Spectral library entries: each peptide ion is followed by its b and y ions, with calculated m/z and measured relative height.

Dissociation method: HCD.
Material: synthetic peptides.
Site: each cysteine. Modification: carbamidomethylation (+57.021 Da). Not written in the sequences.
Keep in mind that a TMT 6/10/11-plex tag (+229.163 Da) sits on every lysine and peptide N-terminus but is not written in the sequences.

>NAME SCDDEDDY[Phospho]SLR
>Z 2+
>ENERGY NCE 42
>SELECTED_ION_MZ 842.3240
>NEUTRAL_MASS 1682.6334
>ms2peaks
	175.119|100 y1
	288.203|15 y2
	317.202|21 b1
	375.235|8 y3
	477.233|12 b2
	592.260|30 b3
	618.265|47 y4
	707.287|44 b4
	733.292|30 y5
	836.329|9 b5
	848.319|7 y6
	951.356|14 b6
	977.361|9 y7
	1066.383|39 b7
	1092.388|6 y8
END

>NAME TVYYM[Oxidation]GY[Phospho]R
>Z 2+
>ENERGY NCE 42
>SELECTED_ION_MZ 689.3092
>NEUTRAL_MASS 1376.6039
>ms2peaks
	175.119|71 y1
	331.218|100 b1
	418.149|8 y2
	430.286|90 b2
	475.170|30 y3
	593.350|80 b3
	622.206|2 y4
	756.413|29 b4
	903.448|5 b5
	948.332|1 y6
END

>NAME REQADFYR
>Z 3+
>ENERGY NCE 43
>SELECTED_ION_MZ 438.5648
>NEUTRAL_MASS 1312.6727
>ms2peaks
	175.119|46 y1
	193.639|10 b1++
	243.129|1 y3++
	258.161|6 b2++
	322.190|7 b3++
	338.182|18 y2
	357.708|4 b4++
	386.271|1 b1
	415.222|100 b5++
	485.251|33 y3
	488.756|4 b6++
	515.314|14 b2
	600.278|12 y4
	671.315|8 y5
	799.373|2 y6
	829.437|5 b5
	928.416|2 y7
END

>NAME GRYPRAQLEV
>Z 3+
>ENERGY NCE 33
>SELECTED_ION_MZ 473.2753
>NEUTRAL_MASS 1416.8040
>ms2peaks
	118.086|86 y1
	222.150|86 b2++
	303.682|14 b3++
	430.259|29 b5++
	465.777|71 b6++
	529.806|43 b7++
	586.349|43 b8++
	650.870|100 b9++
	812.462|43 y7
	975.526|14 y8
END

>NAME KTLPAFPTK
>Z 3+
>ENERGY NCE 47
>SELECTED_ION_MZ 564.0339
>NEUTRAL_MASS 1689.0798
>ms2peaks
	287.692|10 y3++
	294.218|22 b1++
	344.742|71 b2++
	376.276|58 y1
	401.284|74 b3++
	449.810|14 b4++
	477.323|54 y2
	485.328|26 b5++
	558.863|3 b6++
	574.376|100 y3
	587.428|28 b1
	688.476|21 b2
	721.445|17 y4
	792.482|6 y5
	801.560|19 b3
	889.534|11 y6
	898.613|3 b4
	969.650|6 b5
	1002.619|2 y7
	1116.718|2 b6
END

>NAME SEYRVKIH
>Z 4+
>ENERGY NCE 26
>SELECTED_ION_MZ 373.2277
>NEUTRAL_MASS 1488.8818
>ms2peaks
	156.077|56 y1
	269.161|2 y2
	317.202|7 b1
	348.889|59 y6+++
	363.247|4 y4++
	383.208|5 b4++
	407.917|37 b6+++
	445.611|100 b7+++
	446.245|47 b2
	522.829|3 y6++
	587.351|4 y7++
	609.308|3 b3
	611.371|2 b6++
END